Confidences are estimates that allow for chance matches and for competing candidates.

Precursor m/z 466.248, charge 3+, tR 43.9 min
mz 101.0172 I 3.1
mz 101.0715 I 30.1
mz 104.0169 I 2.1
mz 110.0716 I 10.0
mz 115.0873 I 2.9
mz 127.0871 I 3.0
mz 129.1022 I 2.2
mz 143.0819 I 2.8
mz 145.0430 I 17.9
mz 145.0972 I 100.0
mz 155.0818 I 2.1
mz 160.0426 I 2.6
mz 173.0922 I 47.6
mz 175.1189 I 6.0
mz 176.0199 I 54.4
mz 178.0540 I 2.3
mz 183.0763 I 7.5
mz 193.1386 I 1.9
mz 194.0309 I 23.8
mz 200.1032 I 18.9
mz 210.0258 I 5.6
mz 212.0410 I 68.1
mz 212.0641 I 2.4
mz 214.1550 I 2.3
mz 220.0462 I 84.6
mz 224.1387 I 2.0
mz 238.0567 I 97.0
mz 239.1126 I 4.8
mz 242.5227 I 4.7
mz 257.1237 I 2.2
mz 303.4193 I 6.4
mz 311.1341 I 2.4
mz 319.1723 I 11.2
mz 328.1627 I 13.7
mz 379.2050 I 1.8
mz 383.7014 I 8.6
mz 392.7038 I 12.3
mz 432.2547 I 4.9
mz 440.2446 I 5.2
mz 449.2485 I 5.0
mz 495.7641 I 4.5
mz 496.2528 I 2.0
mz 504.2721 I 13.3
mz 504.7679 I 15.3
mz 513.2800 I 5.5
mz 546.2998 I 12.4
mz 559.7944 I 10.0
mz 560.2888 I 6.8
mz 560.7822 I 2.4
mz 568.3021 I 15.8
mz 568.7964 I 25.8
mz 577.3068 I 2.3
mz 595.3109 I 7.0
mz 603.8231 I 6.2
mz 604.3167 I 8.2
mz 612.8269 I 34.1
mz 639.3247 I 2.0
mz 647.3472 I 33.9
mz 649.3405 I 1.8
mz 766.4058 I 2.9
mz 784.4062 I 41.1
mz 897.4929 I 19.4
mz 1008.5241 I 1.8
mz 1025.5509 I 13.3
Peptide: TAAQQLHTNLGSR (confidence 0.99)
Modified residues: none | Formula: C57H97N21O20 | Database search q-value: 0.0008 | Protein: Uncharacterized protein (Dvir\GJ10887, B4M473) | Position in protein: 32-44 | Precursor neutral mass: 1395.722 Da
Peak annotations:
mz 101.0172 I 3.1 ann none
mz 101.0715 I 30.1 ann imm. Q
mz 104.0169 I 2.1 ann none
mz 110.0716 I 10.0 ann imm. H
mz 115.0873 I 2.9 ann int. AA-CO
mz 127.0871 I 3.0 ann none
mz 129.1022 I 2.2 ann none
mz 143.0819 I 2.8 ann int. AA
mz 145.0430 I 17.9 ann none
mz 145.0972 I 100.0 ann a2
mz 155.0818 I 2.1 ann b2-H2O
mz 160.0426 I 2.6 ann none
mz 173.0922 I 47.6 ann b2
mz 175.1189 I 6.0 ann y1
mz 176.0199 I 54.4 ann none
mz 178.0540 I 2.3 ann none
mz 183.0763 I 7.5 ann none
mz 193.1386 I 1.9 ann none
mz 194.0309 I 23.8 ann none
mz 200.1032 I 18.9 ann int. AQ
mz 210.0258 I 5.6 ann none
mz 212.0410 I 68.1 ann none
mz 212.0641 I 2.4 ann none
mz 214.1550 I 2.3 ann none
mz 220.0462 I 84.6 ann none
mz 224.1387 I 2.0 ann none
mz 238.0567 I 97.0 ann none
mz 239.1126 I 4.8 ann int. HT
mz 242.5227 I 4.7 ann none
mz 257.1237 I 2.2 ann int. QQ
mz 303.4193 I 6.4 ann none
mz 311.1341 I 2.4 ann none
mz 319.1723 I 11.2 ann y3
mz 328.1627 I 13.7 ann int. AQQ
mz 379.2050 I 1.8 ann none
mz 383.7014 I 8.6 ann y7-H2O 2+
mz 392.7038 I 12.3 ann y7 2+
mz 432.2547 I 4.9 ann y4
mz 440.2446 I 5.2 ann y8-H2O 2+
mz 449.2485 I 5.0 ann y8 2+
mz 495.7641 I 4.5 ann none
mz 496.2528 I 2.0 ann none
mz 504.2721 I 13.3 ann y9-H2O 2+
mz 504.7679 I 15.3 ann y9-NH3 2+
mz 513.2800 I 5.5 ann y9 2+
mz 546.2998 I 12.4 ann y5
mz 559.7944 I 10.0 ann none
mz 560.2888 I 6.8 ann none
mz 560.7822 I 2.4 ann none
mz 568.3021 I 15.8 ann b11 2+
mz 568.7964 I 25.8 ann y10-NH3 2+
mz 577.3068 I 2.3 ann y10 2+
mz 595.3109 I 7.0 ann none
mz 603.8231 I 6.2 ann y11-H2O 2+
mz 604.3167 I 8.2 ann y11-NH3 2+
mz 612.8269 I 34.1 ann y11 2+
mz 639.3247 I 2.0 ann none
mz 647.3472 I 33.9 ann y6
mz 649.3405 I 1.8 ann none
mz 766.4058 I 2.9 ann none
mz 784.4062 I 41.1 ann y7
mz 897.4929 I 19.4 ann y8
mz 1008.5241 I 1.8 ann y9-NH3
mz 1025.5509 I 13.3 ann y9

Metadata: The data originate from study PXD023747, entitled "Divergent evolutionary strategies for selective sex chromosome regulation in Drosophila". The biological source of the sample is Drosophila virilis. Sample conditions: treatment: FLAG pull-down of MSL2vir-FLAG; extract: anti-FLAG affinity purification, on-bead tryptic digest. The peptides result from digestion with trypsin. Fragmentation: HCD; instrument: Q Exactive HF.